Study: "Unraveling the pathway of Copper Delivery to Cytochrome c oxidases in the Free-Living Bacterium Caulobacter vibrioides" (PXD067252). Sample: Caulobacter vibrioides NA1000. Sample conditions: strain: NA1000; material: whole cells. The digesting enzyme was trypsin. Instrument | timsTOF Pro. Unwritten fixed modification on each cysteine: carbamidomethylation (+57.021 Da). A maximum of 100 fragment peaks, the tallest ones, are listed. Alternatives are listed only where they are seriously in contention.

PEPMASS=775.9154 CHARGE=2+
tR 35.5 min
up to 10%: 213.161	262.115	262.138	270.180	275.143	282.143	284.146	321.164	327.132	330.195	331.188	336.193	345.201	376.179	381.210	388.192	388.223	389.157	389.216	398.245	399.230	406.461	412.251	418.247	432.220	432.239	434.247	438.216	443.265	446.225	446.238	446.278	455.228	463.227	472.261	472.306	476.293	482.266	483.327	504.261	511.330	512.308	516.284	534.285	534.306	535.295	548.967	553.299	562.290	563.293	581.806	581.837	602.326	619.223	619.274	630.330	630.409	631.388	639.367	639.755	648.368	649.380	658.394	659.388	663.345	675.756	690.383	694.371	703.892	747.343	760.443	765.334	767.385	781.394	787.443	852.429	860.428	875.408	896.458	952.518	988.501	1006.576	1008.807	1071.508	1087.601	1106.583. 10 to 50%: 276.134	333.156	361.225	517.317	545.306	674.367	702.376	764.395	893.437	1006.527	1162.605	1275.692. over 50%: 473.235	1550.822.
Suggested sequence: FGAIGVLEYKPNDK, very strong, 99%
PTMs: none
Elemental formula: C72H111N17O21
Monoisotopic mass: 1549.8140 Da
Precursor mass error: +1.4 ppm
Protein: TonB-dependent maltose outer membrane transporter malA (malA, A0A0H3C8W8)
Neutral mass: 1549.816 Da
Stretches of unproven order: G2-A3, Y9-K10, D13-K14
Identified fragments:
- 262.14: y2
- 376.18: y3
- 473.24: y4
- 764.40: y6
- 893.44: y7
- 1006.53: y8
- 553.30: y9++
- 1162.61: y10
- 581.81: y10++
- 1275.69: y11
- 702.38: y13++
- 276.13: b3
- 389.22: b4
- 446.24: b5
- 545.31: b6
- 658.39: b7
- 787.44: b8
- 455.23: y4-H2O
- 875.41: y7-H2O
- 438.22: y7-H2O++
- 988.50: y8-H2O
- 361.23: a4
- 418.25: a5
- 1550.82: p
- 213.16: internal VL
- 270.18: internal IGV
- 327.13: internal PND